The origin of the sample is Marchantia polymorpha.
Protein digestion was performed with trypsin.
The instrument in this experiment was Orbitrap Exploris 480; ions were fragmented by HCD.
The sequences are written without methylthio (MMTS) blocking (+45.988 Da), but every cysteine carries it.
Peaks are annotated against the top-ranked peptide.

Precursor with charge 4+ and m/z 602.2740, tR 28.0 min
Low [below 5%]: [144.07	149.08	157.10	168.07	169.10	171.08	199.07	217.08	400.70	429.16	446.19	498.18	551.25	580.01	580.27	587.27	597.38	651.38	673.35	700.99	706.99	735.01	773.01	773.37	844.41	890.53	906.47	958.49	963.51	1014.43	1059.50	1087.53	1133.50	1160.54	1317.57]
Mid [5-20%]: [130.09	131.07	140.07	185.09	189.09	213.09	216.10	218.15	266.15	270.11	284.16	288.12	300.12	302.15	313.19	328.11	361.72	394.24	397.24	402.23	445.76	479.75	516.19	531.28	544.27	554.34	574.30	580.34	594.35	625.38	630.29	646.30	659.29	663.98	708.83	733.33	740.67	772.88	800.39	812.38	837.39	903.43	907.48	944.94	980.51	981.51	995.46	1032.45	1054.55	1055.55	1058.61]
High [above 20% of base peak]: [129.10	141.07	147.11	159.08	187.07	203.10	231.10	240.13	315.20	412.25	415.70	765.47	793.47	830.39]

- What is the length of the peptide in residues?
  Length: 22 residues.

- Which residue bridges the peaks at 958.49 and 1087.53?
  The peaks are 129.04 apart, matching glutamate (E) with residue mass 129.04.

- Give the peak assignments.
  y1-H2O 129.10
y1-NH3 130.09
y1 147.11
a2 159.08
b2 187.07
y2 218.15
b3-H2O 270.11
b3 288.12
internal PSD 300.12
y3 315.20
y4 402.23
y8^2+ 415.70
internal PSDE 429.16
internal ETSQ 446.19
y9^2+ 479.75
internal PSDES 516.19
y5 531.28
y10^2+ 544.27
y17^3+ 630.29
y6 646.30
y12^2+ 659.29
y18^3+ 663.98
y19^3+ 706.99
y13^2+ 708.83
y7 733.33
y20^3+ 740.67
y14^2+ 772.88
y8-H2O 812.38
y8 830.39
y17^2+ 944.94
y9 958.49
y18^2+ 995.46
y10 1087.53
y12 1317.57

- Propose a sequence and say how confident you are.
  {"ADTETSQEKVDDEKPSDESPAK": 0.99}
Another precursor seems to contribute: RVVAQAPAPPAK, 2+, precursor 602.86. Ions: y4 412.25, b5 554.34, y6 580.34, b6 625.38, y7 651.38, b8 793.47, b11 1058.61